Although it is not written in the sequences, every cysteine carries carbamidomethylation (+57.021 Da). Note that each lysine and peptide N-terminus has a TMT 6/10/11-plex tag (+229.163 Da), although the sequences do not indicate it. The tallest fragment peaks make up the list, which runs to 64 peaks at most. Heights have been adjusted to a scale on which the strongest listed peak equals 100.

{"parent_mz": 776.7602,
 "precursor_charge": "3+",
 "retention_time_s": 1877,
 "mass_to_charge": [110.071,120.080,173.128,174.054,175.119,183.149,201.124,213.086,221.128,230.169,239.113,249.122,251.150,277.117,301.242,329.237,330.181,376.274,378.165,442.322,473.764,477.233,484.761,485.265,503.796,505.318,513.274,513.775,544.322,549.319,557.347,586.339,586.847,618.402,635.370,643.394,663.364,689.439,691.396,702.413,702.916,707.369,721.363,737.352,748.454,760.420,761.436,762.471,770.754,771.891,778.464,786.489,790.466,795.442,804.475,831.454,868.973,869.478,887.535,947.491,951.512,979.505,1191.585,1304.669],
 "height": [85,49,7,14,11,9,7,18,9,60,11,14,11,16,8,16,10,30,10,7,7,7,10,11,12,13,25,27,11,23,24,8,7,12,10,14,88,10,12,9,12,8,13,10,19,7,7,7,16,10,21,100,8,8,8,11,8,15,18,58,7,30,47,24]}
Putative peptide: VLDFGW(diox)PDLHTPALEK - 0.90
Formula: C103[13C]8H168N22[15N]2O30; Calculated monoisotopic mass: 2327.2567 Da; Mass error: +0.9 ppm; Intensity explained: 53%; Bond coverage: 13 of 15; Measured neutral mass: 2327.259 Da; Residues whose order the peaks leave open: F4-G5, P7-D8
Identified fragments: 110.071 imm. H; 120.080 imm. F; 213.086 PD internal; 230.169 intact tag; 239.113 HT internal; 251.150 LH internal; 301.242 a1; 329.237 b1; 376.274 y1; 442.322 b2; 503.796 y7-H2O²⁺; 505.318 y2; 557.347 b3; 618.402 y3; 689.439 y4; 721.363 b10²⁺; 761.436 b5; 770.754 precursor-H2O³⁺; 771.891 b11²⁺; 786.489 y5; 887.535 y6; 951.512 a6; 979.505 b6; 1191.585 b8; 1304.669 b9

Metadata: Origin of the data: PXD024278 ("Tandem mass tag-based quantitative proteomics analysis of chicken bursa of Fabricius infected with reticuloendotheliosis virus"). The sample originates from Gallus gallus. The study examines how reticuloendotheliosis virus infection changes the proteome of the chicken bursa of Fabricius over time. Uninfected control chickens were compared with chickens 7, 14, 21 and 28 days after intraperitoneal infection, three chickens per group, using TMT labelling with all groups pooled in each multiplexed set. The sample: strain: specific-pathogen-free chicken; material: bursa of Fabricius; fraction: 5. The enzyme used for digestion was trypsin. These are HCD spectra acquired on Q Exactive Plus.